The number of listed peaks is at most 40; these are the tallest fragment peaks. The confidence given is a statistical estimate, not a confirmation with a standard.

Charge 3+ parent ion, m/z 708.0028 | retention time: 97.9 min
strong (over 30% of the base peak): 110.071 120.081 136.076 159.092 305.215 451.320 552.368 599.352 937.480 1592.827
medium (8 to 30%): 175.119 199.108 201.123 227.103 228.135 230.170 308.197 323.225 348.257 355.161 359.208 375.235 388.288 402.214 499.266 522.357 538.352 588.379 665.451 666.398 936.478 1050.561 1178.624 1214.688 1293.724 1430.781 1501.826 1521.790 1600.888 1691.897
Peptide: QEMAVC(+57.02)PEQLGEFLDSLR
Chance of being right: 0.50
Alternatives: other, probability 0.50
Ions assigned: Imm-F (120.081), y1 (175.119), y8 (936.478), y3 (375.235)

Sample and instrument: The sample was taken from Rattus norvegicus. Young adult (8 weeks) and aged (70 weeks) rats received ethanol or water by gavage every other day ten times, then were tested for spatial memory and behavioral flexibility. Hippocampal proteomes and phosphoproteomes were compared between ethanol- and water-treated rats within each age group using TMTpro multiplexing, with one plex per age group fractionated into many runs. The sample was digested using trypsin. Spectra from Q Exactive HF.